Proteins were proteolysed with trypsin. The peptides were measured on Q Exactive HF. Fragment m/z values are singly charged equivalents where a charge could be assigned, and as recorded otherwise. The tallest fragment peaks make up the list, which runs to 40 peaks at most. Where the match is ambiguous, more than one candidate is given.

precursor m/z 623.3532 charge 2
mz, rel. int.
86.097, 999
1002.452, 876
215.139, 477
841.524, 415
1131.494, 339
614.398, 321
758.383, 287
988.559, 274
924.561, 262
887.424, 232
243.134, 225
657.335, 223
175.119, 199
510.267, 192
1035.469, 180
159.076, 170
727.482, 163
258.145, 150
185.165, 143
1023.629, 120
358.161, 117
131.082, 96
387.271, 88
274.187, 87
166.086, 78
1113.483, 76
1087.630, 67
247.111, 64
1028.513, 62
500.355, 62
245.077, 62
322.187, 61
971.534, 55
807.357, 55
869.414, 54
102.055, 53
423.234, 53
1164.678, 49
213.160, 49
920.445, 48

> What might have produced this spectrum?
SAVM(+15.99)NLNLLVR
Posterior probability: 99%

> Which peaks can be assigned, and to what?
86.097 [Imm-L/I] | 131.082 [a2] | 159.076 [b2] | 175.119 [y1] | 185.165 [internal LV-28] | 213.160 [internal LV] | 247.111 [internal VM(+15.99)] | 258.145 [b3] | 274.187 [y2] | 387.271 [y3] | 500.355 [y4] | 614.398 [y5] | 727.482 [y6] | 841.524 [y7] | 924.561 [y8-64] | 971.534 [y8-17] | 988.559 [y8] | 1023.629 [y9-64] | 1087.630 [y9]

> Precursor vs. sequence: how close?
m/z calculated: 623.3528. Resulting error: +0.6 ppm.

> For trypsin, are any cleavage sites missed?
Missed sites: 0.

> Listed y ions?
y1, y2, y3, y4, y5, y6, y7, y8 and y9.